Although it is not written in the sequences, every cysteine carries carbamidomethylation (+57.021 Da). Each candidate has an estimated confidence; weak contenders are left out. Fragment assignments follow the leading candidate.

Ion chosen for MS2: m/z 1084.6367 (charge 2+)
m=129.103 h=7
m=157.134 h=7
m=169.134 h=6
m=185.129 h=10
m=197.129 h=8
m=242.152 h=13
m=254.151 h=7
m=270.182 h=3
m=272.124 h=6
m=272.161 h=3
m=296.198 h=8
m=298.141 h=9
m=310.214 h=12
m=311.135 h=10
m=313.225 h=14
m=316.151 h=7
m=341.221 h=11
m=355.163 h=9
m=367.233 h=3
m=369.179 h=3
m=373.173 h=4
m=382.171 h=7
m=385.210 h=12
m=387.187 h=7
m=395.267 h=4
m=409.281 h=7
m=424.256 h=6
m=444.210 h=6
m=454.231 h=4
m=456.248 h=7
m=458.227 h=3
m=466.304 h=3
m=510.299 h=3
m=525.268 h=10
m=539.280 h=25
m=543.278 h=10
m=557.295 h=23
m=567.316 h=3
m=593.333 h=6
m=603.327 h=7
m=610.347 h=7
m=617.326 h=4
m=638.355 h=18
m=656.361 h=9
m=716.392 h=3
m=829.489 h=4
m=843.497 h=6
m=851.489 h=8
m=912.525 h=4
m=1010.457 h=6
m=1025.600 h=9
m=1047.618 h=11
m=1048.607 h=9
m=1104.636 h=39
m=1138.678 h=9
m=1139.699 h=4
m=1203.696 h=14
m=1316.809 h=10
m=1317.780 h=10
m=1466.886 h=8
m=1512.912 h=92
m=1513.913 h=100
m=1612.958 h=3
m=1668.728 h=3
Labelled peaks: 851.489 y7, 1047.618 y9, 1104.636 y10, 1203.696 y11, 1512.912 y14, 185.129 b2, 242.152 b3, 341.221 b4, 456.248 b5, 557.295 b6, 656.361 b7, 1317.780 b14, 129.103 y1-H2O, 539.280 b6-H2O, 638.355 b7-H2O, 157.134 a2, 313.225 a4, 169.134 internal VP-CO, 197.129 internal VP, 254.151 internal VGP, 270.182 internal LGV, 272.124 internal GVD, 296.198 internal VPV, 298.141 internal VDT-H2O, 310.214 internal PVL, 316.151 internal VDT, 367.233 internal LVGP, 369.179 internal GPVS[Formyl], 373.173 internal GVDT, 385.210 internal LGVD, 409.281 internal VPVL, 466.304 internal PVLVG, 1513.913 y14 isotope
Candidate: ALGVDTVPVLVGPVS[Formyl]YLLLSK (prob. 0.45); or ALGVDTVPVLVGPVSYLLLS[Formyl]K (prob. 0.40)
Precursor neutral mass: 2167.259 Da

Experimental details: Biological source: Arabidopsis thaliana. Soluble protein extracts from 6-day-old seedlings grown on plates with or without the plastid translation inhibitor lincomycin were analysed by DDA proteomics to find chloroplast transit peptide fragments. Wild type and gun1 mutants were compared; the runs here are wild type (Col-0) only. Sample conditions: strain: Col-0; genotype: wild type; material: seedlings (cotyledons); treatment: lincomycin; time: 6 days after sowing; extract: soluble protein fraction. The proteins were cleaved with trypsin. Note that the instrument was Q Exactive.